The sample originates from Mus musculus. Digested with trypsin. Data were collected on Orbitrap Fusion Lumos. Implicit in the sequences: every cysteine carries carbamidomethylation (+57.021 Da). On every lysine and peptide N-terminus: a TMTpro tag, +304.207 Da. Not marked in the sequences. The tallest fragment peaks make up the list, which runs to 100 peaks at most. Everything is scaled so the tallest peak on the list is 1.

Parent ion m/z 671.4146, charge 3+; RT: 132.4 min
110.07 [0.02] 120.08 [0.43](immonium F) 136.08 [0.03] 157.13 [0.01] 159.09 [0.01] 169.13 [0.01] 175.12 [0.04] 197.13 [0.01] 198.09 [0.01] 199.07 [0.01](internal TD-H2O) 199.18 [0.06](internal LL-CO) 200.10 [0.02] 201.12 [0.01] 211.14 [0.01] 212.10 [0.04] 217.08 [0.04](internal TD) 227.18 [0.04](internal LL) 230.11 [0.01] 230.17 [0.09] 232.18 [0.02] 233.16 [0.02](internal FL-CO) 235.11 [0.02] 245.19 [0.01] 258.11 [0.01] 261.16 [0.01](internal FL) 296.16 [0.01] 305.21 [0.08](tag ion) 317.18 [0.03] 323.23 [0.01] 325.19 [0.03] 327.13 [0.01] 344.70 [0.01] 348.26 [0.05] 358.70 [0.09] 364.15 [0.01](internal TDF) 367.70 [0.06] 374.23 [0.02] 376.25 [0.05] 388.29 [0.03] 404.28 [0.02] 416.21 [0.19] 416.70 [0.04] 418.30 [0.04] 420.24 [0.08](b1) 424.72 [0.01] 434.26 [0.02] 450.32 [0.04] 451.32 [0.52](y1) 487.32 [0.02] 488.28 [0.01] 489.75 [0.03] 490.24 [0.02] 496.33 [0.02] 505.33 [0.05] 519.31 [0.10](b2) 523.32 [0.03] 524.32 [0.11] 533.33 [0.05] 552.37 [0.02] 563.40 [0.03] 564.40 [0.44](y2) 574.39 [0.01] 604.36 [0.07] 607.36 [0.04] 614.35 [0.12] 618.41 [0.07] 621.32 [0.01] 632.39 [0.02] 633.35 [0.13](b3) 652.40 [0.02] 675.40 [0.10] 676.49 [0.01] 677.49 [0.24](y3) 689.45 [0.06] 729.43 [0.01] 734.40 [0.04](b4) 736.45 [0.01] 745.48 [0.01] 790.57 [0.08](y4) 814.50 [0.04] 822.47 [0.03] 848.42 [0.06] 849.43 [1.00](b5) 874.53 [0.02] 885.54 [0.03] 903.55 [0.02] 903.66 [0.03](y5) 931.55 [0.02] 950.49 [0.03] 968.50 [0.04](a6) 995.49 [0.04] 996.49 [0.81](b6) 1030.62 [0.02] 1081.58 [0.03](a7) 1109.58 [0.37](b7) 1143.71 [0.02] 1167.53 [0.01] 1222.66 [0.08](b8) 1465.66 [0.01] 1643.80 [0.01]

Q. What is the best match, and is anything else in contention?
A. DVNTDFLLILLK
How sure: almost certain, 99%

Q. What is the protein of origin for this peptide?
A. ATP-dependent RNA helicase DHX30 (Dhx30, Q99PU8), residues 588 to 599; the same sequence is also encoded elsewhere (other genes: 1).

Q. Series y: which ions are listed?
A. y1, y2, y3, y4 and y5.

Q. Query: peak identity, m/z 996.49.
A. The peak at m/z 996.49 comes from b6, that is, the first 6 residues (DVNTDF), charge 1+.

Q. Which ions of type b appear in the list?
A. b1, b2, b3, b4, b5, b6, b7 and b8.